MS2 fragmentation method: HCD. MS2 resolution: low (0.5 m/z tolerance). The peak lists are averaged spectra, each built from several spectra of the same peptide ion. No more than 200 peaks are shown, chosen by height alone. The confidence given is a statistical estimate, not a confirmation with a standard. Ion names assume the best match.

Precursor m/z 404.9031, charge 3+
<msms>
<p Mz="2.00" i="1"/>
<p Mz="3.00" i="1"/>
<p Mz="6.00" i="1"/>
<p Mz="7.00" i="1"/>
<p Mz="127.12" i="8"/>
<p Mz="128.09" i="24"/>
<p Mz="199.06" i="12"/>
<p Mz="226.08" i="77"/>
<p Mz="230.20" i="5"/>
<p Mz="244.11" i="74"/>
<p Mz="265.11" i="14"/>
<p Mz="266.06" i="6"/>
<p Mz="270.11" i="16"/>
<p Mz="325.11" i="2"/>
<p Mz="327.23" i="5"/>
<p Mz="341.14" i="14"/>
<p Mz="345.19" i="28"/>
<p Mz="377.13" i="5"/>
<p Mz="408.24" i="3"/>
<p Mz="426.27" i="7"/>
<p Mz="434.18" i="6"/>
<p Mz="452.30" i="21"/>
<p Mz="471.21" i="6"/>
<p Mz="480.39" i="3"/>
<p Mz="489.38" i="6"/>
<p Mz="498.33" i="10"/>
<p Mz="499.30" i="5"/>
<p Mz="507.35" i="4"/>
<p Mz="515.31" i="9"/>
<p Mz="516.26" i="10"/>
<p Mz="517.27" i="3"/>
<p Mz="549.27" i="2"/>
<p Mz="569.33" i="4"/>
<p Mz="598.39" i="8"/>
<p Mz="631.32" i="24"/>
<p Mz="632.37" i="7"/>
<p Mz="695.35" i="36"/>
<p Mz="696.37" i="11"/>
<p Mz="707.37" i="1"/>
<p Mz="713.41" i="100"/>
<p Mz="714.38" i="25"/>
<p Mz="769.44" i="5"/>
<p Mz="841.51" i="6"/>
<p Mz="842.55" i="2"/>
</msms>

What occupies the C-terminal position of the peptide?
The residue is lysine (K).

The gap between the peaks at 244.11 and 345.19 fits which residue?
Taking the difference yields 101.08, in agreement with threonine (T), residue mass 101.05.

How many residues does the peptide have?
It has 12 residues.

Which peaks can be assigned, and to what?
{"226.08": "y2-H2O", "230.20": "a3", "244.11": "y2", "327.23": "y3-H2O", "341.14": "b7-NH3^2 or b7-H2O^2", "345.19": "y3", "515.31": "y5", "598.39": "y6-H2O", "713.41": "y7", "714.38": "y7+i", "769.44": "b8", "841.51": "y8", "842.55": "y8+i"}

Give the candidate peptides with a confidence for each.
TVGNKPTAVTPK
P(correct): 99%

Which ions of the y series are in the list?
y2, y3, y5, y7 and y8.

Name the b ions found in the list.
b8.